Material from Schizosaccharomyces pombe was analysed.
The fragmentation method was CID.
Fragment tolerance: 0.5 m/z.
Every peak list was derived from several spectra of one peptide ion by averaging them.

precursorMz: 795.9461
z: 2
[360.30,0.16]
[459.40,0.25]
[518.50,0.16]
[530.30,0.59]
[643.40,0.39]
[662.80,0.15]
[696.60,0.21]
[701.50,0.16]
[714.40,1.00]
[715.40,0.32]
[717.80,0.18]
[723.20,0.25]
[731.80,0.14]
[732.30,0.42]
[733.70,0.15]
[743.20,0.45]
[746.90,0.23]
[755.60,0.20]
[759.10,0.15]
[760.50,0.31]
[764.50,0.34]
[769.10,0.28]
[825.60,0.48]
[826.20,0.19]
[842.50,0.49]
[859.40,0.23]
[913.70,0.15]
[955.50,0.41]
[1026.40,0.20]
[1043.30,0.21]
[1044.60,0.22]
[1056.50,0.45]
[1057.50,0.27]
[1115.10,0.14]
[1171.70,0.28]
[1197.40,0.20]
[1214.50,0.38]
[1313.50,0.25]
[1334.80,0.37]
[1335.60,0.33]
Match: QKYDTIQALAVVNK
Probability correct: 0.99
Monoisotopic mass: 1589.8777 Da
Explained intensity: 50%
Bond coverage: 10 of 13
From protein: Aspartate--tRNA ligase, cytoplasmic (dps1, O74407)
Position in protein: 130-143
Protein's organism: Schizosaccharomyces pombe
Peak labels:
714.40 y7
530.30 y5
842.50 y8
1056.50 y10
732.30 b6-NH3 or y13^2+
955.50 y9
643.40 y6
1334.80 y12
715.40 y7 isotope
1171.70 y11
1057.50 y10 isotope
459.40 y4
859.40 b7-H2O
1044.60 b9-NH3
360.30 y3